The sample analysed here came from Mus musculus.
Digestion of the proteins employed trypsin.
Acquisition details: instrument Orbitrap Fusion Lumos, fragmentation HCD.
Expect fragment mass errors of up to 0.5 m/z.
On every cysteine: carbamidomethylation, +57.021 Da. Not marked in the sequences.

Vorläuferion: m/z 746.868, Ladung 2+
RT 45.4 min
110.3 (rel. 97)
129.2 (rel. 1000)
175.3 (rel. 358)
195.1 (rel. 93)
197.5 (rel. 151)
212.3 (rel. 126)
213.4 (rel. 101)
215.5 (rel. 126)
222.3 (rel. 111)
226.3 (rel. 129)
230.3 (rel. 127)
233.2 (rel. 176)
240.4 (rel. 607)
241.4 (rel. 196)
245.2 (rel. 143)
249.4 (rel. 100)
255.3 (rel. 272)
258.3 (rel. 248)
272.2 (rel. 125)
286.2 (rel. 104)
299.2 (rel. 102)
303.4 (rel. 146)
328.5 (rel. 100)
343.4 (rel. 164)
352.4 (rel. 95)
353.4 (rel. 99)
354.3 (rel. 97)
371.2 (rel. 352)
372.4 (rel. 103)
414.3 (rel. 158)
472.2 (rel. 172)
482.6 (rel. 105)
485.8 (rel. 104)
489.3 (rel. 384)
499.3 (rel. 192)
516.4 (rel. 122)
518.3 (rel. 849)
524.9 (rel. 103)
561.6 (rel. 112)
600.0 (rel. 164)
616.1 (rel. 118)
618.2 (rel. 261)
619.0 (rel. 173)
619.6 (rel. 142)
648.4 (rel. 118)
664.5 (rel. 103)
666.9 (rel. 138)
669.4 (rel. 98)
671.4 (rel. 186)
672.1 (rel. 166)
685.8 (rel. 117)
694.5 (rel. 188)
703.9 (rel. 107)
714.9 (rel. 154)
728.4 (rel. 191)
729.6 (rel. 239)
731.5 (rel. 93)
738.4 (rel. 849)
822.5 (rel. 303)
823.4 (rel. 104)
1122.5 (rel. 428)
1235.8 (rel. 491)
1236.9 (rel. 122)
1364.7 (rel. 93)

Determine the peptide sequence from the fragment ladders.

The precursor is at m/z 746.868, its charge is 2+, and its neutral mass is 1491.721 Da.

Reading from the C-terminal end, the y series starts at water plus a proton (19.018):
y1 175.3: +156.3 = R
y2 303.4: +128.1 = K/Q
y3 489.3: +185.9 = W
y4 618.2: +128.9 = E
y6 822.5: +204.3 = a gap that fits F + G, or G + M(+15.99) (order open)
y(n) 1122.5: +300.0 = a gap that fits H + Y, or N + W (order open)
y(n) 1235.8: +113.3 = L/I
y(n) 1364.7: +128.9 = E
Last y ion to MH+: 128.0 = K/Q

We read the b series from the N-terminus, starting from a proton (1.007):
b2 258.3: +257.3 = a gap that fits A + W, or C(+57.02) + P, or E + K/Q, or R + T (order open)
b3 371.2: +112.9 = L/I
b(n) 671.4: +300.2 = a gap that fits H + Y, or N + W (order open)
b(n) 728.4: +57.0 = G

Across the two ladders, b 728.4 to the complement of y 618.2: 147.1 = F

Result: (K/Q)EL[300.2]GFEW(K/Q)R, incomplete where a mass is shown. Any L could be I.

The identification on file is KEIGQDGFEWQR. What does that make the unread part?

The gap of 300.2 is GQD, calculated 300.107.
Total: 1491.711 Da calculated, 1491.721 Da from the precursor.

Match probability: 0.99
Identified fragments: {"y(1)": 175.3, "a(2)": 230.3, "b(2)-H2O": 240.4, "b(2)": 258.3, "y(2)-NH3": 286.2, "y(2)": 303.4, "a(3)": 343.4, "b(3)-H2O": 353.4, "b(3)": 371.2, "b(3) isotope": 372.4, "y(3)-NH3": 472.2, "y(3)": 489.3, "y(4)": 618.2, "b(6)": 671.4, "b(7)": 728.4, "y(6)": 822.5, "y(6) isotope": 823.4, "y(9)": 1122.5, "y(10)": 1235.8, "y(10) isotope": 1236.9, "y(11)": 1364.7}